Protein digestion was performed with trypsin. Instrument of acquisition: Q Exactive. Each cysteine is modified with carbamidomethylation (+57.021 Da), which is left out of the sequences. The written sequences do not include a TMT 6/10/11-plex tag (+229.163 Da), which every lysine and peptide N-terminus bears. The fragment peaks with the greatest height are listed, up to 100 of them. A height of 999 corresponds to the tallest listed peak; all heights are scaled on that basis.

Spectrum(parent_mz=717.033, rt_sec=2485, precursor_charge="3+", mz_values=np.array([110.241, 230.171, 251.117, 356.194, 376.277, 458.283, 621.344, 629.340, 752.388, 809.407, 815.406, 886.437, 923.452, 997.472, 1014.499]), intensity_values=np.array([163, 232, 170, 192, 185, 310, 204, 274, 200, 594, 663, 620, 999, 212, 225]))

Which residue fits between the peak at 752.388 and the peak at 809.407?
The match is glycine (G): gap 57.019, residue mass 57.021.

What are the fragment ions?
cleaved tag 230.171; y3-NH3 356.194; b2 458.283; b3 621.344; y6 629.340; b4 752.388; b5 809.407; y8 815.406; y9 886.437; b6 923.452; y10-NH3 997.472; y10 1014.499

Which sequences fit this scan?
1. EVYMGNVLQAGEGQAPTR | 0.99

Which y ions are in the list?
y6, y8, y9 and y10.

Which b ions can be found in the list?
b2, b3, b4, b5 and b6.